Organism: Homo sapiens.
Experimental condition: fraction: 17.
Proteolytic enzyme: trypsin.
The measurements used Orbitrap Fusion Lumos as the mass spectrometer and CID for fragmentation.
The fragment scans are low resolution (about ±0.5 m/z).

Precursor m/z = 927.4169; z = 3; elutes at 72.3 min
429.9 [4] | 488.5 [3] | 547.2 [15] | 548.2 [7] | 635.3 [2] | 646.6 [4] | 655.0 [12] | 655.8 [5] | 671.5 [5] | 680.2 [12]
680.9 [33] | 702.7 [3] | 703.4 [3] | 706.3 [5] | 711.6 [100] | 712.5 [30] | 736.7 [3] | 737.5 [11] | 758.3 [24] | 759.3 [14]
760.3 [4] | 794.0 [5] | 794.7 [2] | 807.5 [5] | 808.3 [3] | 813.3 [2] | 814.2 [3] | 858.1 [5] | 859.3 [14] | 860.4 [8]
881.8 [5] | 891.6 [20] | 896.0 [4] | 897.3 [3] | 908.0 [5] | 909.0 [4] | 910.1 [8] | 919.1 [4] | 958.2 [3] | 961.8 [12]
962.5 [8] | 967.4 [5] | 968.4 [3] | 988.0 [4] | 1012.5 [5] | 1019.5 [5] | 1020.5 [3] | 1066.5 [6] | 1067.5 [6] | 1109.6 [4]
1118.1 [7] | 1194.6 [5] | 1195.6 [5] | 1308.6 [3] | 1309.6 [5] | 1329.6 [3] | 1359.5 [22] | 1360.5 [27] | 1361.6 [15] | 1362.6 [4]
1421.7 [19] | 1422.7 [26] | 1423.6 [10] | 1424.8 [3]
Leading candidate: (+229.16)-NSGFATC(+57.02)VQNLPDQC(+57.02)TPNPC(+57.02)DR - 99%
Modified residues: a TMT 6/10/11-plex tag on the N-terminus, carbamidomethylation on C7, carbamidomethylation on C15 and carbamidomethylation on C20
Error: -1.0 ppm
Bond coverage: 12 of 21
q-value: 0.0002
Protein: Growth arrest-specific protein 6 (GAS6, Q14393)
Residues: 106-127
Taxon: Homo sapiens
Neutral mass: 2779.229 Da
Order not fixed by the main ion series: N1-F4, P12-Q14, P17-N18, P19-R22
Interpreted peaks: 547.2 y4, 548.2 y4 isotope, 635.3 b4, 655.0 b10 2+, 680.2 y11 2+, 706.3 b5, 711.6 b11 2+, 736.7 y12 2+, 758.3 y6, 759.3 y6 isotope, 794.0 y13 2+, 807.5 b6, 858.1 y14 2+, 859.3 y7, 860.4 y7 isotope, 961.8 b15 2+, 967.4 b7, 968.4 b7 isotope, 1019.5 y8, 1020.5 y8 isotope, 1066.5 b8, 1194.6 b9, 1195.6 b9 isotope, 1308.6 b10, 1359.5 y11, 1421.7 b11